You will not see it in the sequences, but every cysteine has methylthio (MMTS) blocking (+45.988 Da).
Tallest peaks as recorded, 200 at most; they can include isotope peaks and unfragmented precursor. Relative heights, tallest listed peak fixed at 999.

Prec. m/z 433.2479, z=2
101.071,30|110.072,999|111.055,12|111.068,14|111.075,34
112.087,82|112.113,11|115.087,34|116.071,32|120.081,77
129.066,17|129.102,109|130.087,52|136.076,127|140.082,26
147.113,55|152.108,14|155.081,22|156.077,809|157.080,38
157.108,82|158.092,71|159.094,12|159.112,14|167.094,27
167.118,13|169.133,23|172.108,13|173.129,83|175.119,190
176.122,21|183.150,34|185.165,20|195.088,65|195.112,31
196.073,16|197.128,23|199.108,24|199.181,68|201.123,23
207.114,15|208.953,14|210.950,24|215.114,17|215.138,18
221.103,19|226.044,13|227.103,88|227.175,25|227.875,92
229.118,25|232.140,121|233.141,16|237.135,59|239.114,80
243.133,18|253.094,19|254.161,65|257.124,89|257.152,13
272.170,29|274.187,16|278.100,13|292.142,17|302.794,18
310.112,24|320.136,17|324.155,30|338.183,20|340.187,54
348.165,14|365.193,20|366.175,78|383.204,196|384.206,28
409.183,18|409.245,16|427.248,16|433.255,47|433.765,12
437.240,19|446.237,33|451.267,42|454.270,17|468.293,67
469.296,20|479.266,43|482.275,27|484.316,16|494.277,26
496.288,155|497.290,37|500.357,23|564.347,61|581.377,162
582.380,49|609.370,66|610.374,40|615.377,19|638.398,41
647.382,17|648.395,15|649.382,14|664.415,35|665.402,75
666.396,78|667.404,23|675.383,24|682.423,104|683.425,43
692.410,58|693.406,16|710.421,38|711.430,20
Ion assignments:
mz,ion
110.07,H immonium
156.08,y1
383.20,b3
581.38,a5
496.29,b4
682.42,a6
257.12,y2
227.10,int. PE
112.09,R-NH3 immonium
239.11,y2-H2O
366.18,b3-NH3
199.18,int. LL-CO
468.29,a4
609.37,b5
254.16,b2
237.14,b2-NH3
692.41,b6-H2O
340.19,int. PEL
582.38,a5 M+1
479.27,b4-NH3
683.43,a6 M+1
610.37,b5 M+1
157.08,y1 M+1
710.42,b6
497.29,b4 M+1
111.08,H immonium M+1
384.21,b3 M+1
227.18,int. LL
199.11,int. PE-CO
197.13,int. LT-H2O
469.30,a4 M+1
365.19,b3-H2O
711.43,b6 M+1
243.13,int. EL
215.14,int. LT
Hits:
- RPELLTH [strong, 90%]
Chemical formula: C38H64N12O11
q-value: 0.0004
From protein: General transcription factor II-I (GTF2I, P78347)
Taxon: Homo sapiens
Measured neutral mass: 864.481 Da
Order taken from the database: R1-P2

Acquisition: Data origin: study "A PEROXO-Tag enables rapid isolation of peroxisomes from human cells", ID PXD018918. Sample origin: Homo sapiens. Conditions of this sample: strain: HEK293T; material: whole-cell lysate; extract: none (whole-cell digest); pool: Control-PEROXO and HA-PEROXO cells combined, high pH fractionated. The protease here was trypsin. Instrument | Q Exactive HF-X.